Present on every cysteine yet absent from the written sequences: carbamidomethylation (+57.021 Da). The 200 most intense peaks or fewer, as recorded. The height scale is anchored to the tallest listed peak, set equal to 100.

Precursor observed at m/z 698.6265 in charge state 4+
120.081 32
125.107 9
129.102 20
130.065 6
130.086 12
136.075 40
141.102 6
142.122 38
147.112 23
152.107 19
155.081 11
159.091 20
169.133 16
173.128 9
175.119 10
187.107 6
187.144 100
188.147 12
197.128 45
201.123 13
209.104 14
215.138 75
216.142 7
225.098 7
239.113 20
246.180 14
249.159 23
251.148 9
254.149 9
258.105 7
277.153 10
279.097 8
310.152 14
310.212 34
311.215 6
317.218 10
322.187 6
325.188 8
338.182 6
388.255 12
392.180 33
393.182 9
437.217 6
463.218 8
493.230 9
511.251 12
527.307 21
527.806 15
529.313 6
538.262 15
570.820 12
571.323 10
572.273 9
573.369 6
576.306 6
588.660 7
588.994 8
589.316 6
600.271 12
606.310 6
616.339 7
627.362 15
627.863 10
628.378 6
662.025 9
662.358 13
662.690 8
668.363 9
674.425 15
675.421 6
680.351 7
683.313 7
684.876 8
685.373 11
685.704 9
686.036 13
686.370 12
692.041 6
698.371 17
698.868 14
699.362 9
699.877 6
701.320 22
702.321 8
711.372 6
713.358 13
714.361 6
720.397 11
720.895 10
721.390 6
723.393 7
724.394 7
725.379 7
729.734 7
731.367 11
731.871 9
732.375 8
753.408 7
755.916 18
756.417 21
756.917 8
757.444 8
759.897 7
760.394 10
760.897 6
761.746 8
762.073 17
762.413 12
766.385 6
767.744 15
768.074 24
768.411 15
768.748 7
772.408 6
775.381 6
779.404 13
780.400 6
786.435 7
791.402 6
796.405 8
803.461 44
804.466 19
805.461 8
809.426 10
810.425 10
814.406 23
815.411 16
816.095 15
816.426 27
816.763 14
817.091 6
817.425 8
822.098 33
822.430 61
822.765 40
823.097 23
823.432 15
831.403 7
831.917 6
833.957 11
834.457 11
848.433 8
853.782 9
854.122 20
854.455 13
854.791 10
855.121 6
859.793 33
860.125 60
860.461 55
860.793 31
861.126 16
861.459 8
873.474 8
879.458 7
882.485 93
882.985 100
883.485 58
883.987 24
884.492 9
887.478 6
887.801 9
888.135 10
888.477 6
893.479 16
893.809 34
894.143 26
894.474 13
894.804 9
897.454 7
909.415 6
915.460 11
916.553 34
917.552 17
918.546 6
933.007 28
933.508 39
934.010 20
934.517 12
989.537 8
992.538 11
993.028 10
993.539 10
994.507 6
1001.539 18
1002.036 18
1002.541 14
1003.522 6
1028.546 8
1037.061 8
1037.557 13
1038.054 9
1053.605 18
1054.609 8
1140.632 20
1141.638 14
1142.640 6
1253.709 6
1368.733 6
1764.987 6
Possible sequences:
1. LTLYDIAHTPGVAADLSHIETKAAVKG | 99%
Calculated mass: 2790.4916 Da | Matched intensity: 65% | Organism: Homo sapiens
Marked peaks:
136.075 Imm-Y
152.107 y(3)(2+)
155.081 int. PG
173.128 int. LS-28
187.107 y(2)-17
187.144 a(2)
188.147 a(2) M+1
197.128 b(2)-18
201.123 int. LS
209.104 int. AH
215.138 b(2)
216.142 b(2) M+1
225.098 int. SH
239.113 int. HT
249.159 int. LY-28
251.148 int. HI
254.149 int. PGV
277.153 int. LY
279.097 int. YD
310.152 int. AHT
310.212 b(3)-18
311.215 b(3)-18 M+1
322.187 int. IAH
325.188 int. PGVA
338.182 int. LSH
392.180 int. LYD
393.182 int. LYD M+1
437.217 int. DIAH
463.218 int. YDIA
493.230 int. TLYD
511.251 int. PGVAAD
527.307 y(10)(2+)
527.806 y(10)(2+) M+1
570.820 y(11)(2+)
571.323 y(11)(2+) M+1
573.369 y(6)
588.660 y(18)(3+)
588.994 y(18)(3+) M+1
606.310 b(5)
627.362 y(12)(2+)
627.863 y(12)(2+) M+1
674.425 y(7)
684.876 y(13)(2+)
685.373 y(13)(2+) M+1
720.397 y(14)(2+)
720.895 y(14)(2+) M+1
721.390 y(14)(2+) M+2
755.916 y(15)(2+)
756.417 y(15)(2+) M+1
756.917 y(15)(2+) M+2
767.744 y(23)(3+)
768.074 y(23)(3+) M+1
768.411 y(23)(3+) M+2
768.748 y(23)(3+) M+3
786.435 y(8)-17
803.461 y(8)
804.466 y(8) M+1
822.098 y(24)(3+)
822.430 y(24)(3+) M+1
822.765 y(24)(3+) M+2
823.097 y(24)(3+) M+3
833.957 y(17)(2+)
834.457 y(17)(2+) M+1
859.793 y(25)(3+)
860.125 y(25)(3+) M+1
860.461 y(25)(3+) M+2
860.793 y(25)(3+) M+3
873.474 y(18)-18(2+)
882.485 y(18)(2+)
882.985 y(18)(2+) M+1
883.485 y(18)(2+) M+2
883.987 y(18)(2+) M+3
893.479 y(26)(3+)
893.809 y(26)(3+) M+1
894.143 y(26)(3+) M+2
894.474 y(26)(3+) M+3
916.553 y(9)
917.552 y(9) M+1
933.007 y(19)(2+)
933.508 y(19)(2+) M+1
934.010 y(19)(2+) M+2
934.517 y(19)(2+) M+3
992.538 y(20)-18(2+)
993.028 y(20)-17(2+)
1001.539 y(20)(2+)
1002.036 y(20)(2+) M+1
1002.541 y(20)(2+) M+2
1028.546 b(9)
1037.061 y(21)(2+)
1037.557 y(21)(2+) M+1
1038.054 y(21)(2+) M+2
1053.605 y(10)
1054.609 y(10) M+1
1140.632 y(11)
1141.638 y(11) M+1
1142.640 y(11) M+2
1253.709 y(12)
1368.733 y(13)

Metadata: Taxon: Homo sapiens. Sample details: run type: fraction series; strain: HEK293; material: cells; dose: 250 µg peptide; fraction: 06. Frag. method: HCD.